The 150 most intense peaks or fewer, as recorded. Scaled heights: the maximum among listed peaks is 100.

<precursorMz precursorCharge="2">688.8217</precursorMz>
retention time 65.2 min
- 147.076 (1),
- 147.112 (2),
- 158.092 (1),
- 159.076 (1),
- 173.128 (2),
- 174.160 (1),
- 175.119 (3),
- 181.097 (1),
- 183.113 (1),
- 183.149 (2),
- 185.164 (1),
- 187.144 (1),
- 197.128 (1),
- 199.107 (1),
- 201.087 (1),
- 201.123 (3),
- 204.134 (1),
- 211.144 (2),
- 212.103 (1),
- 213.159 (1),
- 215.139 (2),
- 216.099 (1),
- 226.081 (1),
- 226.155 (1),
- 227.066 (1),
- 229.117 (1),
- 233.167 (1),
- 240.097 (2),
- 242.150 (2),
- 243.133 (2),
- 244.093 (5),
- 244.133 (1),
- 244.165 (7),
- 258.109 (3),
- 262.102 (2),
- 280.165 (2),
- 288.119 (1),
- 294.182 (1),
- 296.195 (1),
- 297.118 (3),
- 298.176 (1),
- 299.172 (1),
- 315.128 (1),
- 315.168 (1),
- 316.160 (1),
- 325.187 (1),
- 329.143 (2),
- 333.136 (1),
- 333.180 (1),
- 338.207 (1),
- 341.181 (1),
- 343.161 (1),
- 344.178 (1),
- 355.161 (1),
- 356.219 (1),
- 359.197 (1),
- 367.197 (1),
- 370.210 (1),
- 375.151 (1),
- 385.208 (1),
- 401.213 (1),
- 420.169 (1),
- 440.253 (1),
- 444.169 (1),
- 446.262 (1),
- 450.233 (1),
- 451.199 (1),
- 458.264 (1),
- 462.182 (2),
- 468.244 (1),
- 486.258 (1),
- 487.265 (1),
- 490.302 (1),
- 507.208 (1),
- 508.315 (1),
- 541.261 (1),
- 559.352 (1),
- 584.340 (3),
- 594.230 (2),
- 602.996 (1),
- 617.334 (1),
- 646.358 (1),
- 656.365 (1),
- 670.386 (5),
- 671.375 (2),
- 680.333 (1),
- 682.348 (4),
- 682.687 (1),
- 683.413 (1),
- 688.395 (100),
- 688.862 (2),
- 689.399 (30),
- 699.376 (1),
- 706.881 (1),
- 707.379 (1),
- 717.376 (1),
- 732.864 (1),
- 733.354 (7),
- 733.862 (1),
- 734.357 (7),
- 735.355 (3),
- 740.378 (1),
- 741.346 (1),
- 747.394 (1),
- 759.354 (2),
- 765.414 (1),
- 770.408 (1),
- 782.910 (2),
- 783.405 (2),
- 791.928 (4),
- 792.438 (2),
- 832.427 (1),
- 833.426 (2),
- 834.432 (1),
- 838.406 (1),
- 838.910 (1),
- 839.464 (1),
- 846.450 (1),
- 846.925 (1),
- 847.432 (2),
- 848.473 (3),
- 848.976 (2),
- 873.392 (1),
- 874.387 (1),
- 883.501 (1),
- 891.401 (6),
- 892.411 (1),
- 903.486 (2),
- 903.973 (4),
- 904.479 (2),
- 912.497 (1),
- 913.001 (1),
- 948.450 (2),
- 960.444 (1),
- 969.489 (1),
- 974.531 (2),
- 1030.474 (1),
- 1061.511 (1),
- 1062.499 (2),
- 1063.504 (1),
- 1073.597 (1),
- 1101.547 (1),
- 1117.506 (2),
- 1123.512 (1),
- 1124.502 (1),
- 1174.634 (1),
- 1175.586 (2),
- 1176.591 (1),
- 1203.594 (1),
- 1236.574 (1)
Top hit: SSTPLPTVSSSAEN (confidence 0.75)
Explained peaks: a2 at 147.076, y2-H2O at 244.093, b3-H2O at 258.109, y2 at 262.102, y3-H2O at 315.128, y3 at 333.136, b4-H2O at 355.161, y4 at 420.169, a5 at 458.264, b5-H2O at 468.244, b5 at 486.258, b5 isotope at 487.265, y5 at 507.208, y6 at 594.230, b8-H2O at 765.414, y9-H2O at 873.392, y9-NH3 at 874.387, y9 at 891.401, y9 isotope at 892.411, y11 at 1101.547

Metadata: The sample analysed here came from Cricetulus griseus. The sample: strain: CHO-K1 (monoclonal antibody producing); material: cells; medium: SFM-II; treatment: temperature shift to 31 °C. Proteins were cut into peptides with trypsin. Fragmentation by HCD; spectra measured on Orbitrap Eclipse.